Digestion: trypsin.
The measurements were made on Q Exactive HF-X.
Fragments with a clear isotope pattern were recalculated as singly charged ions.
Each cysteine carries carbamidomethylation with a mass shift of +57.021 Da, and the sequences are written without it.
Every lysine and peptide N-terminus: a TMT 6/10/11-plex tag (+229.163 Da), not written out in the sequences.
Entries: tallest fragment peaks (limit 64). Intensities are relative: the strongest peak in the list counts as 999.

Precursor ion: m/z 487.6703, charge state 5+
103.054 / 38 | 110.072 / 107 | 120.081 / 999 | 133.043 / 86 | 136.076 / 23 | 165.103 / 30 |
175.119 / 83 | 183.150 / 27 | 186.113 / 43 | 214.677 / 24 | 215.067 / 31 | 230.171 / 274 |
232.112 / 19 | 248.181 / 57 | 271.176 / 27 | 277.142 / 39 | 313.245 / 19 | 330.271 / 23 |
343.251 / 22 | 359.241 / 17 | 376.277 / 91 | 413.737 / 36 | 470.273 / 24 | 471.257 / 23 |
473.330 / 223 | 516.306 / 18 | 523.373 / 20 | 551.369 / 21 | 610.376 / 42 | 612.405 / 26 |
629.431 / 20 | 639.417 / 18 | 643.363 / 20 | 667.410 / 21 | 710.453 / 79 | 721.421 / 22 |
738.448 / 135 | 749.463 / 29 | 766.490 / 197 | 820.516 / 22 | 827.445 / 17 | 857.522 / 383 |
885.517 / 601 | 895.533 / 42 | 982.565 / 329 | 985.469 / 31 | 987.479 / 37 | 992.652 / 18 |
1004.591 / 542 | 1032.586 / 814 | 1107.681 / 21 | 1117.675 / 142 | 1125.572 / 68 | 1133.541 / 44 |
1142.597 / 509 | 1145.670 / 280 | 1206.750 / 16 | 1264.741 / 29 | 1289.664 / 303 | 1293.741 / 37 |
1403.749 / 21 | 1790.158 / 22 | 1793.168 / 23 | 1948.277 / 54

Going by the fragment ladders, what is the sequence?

The precursor ion at m/z 487.6703 carries charge 5+, so its neutral mass is 2433.315 Da.

y series (read from the C-terminus; start 19.018, water plus a proton):
y1 376.277: +357.259 = K(+229.16)
y2 473.330: +97.053 = P
y3 629.431: +156.101 = R
y4 766.490: +137.059 = H
y5 895.533: +129.043 = E
y6 982.565: +87.032 = S
y7 1142.597: +160.032 = C(+57.02)
y8 1289.664: +147.067 = F
From the final y ion to the full peptide (MH+): 1144.66 = residues left unassigned

From the N-terminus, the b series, with one proton (1.007) as its origin:
b? 667.410: +666.403 = residues left unassigned
b? 738.448: +71.038 = A
b? 885.517: +147.069 = F
b? 1032.586: +147.069 = F
b? 1145.670: +113.084 = L/I

Partial sequence: <gap 666.403>AFFLFCSEHRPK. L stands for leucine or isoleucine, which have the same mass.

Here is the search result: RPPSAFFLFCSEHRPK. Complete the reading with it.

666.403 Da is [+229.1629]-RPPS, whose residues add up to 666.402.
The peptide's calculated mass is 2433.315 Da.

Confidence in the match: 99%
Ion assignments: 110.07 (immonium H), 120.08 (immonium F), 133.04 (immonium C(cam)), 230.17 (cleaved tag), 376.28 (y1), 473.33 (y2), 612.41 (y3-NH3), 629.43 (y3), 639.42 (a4), 667.41 (b4), 710.45 (a5), 721.42 (b5-NH3), 738.45 (b5), 749.46 (y4-NH3), 766.49 (y4), 857.52 (a6), 885.52 (b6), 895.53 (y5), 982.57 (y6), 1004.59 (a7), 1032.59 (b7), 1117.68 (a8), 1125.57 (y7-NH3), 1142.60 (y7), 1145.67 (b8), 1289.66 (y8)